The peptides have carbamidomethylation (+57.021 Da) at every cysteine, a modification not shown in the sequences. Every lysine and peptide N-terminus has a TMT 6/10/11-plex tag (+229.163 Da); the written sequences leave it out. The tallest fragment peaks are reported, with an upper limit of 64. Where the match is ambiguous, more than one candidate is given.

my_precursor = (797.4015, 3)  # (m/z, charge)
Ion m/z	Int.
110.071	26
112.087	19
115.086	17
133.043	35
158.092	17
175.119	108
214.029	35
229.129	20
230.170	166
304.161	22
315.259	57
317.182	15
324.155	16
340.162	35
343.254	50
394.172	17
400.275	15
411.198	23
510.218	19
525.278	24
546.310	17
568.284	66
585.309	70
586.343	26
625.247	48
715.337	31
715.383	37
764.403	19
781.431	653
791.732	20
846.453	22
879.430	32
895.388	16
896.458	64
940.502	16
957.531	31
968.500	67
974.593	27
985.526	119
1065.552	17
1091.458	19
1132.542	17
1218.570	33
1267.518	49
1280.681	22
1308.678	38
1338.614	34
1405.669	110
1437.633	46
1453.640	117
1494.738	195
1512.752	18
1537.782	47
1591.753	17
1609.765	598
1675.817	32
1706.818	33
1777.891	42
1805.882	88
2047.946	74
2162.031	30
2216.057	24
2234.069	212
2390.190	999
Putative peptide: IGGEEGGRPPEADDPVPGGQAR
ID confidence: 99%
Intensity explained: 81%
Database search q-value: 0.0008
From protein: Sphingomyelin phosphodiesterase 3 (SMPD3, Q9NY59)
Protein's organism: Homo sapiens
Measured neutral mass: 2389.183 Da
Residues whose order the peaks leave open: G3-E4, G6-R8, P9-E11, A12-D13, P17-A21
Fragment matches:
m/z 112.087: immonium R-NH3
m/z 158.092: y1-NH3+
m/z 175.119: y1+
m/z 229.129: y2-NH3+
m/z 230.170: intact tag
m/z 315.259: a1+
m/z 324.155: internal-PPE
m/z 340.162: internal-PGGQ
m/z 343.254: b1+
m/z 400.275: b2+
m/z 411.198: internal-PGGQA
m/z 510.218: internal-PPEAD
m/z 568.284: y6-NH3+
m/z 585.309: y6+
m/z 586.343: b4+
m/z 625.247: internal-PPEADD
m/z 715.383: b5+
m/z 764.403: y8-NH3+
m/z 781.431: y8+
m/z 791.732: prec-NH3+++
m/z 879.430: y9-NH3+
m/z 896.458: y9+
m/z 957.531: a8+
m/z 968.500: b8-NH3+
m/z 985.526: b8+
m/z 1065.552: b9-NH3+
m/z 1280.681: a11+
m/z 1308.678: b11+
m/z 1405.669: y14+
m/z 1494.738: b13+
m/z 1591.753: b14-H2O+
m/z 1609.765: b14+
m/z 1675.817: y17+
m/z 1706.818: b15+
m/z 1777.891: a16+
m/z 1805.882: b16+
m/z 2047.946: y21+
m/z 2390.190: prec+

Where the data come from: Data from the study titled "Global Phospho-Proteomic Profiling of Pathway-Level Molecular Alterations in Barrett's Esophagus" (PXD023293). The sample was taken from Homo sapiens. Recorded for this sample: material: esophageal biopsy; multiplexed: Barrett's esophagus, paired adjacent normal and non-Barrett's control biopsies. The digesting enzyme was trypsin. Instrument: Q Exactive HF-X. Peaks come from MaxQuant's processed lists, in which most multiply charged fragments are given as 1+.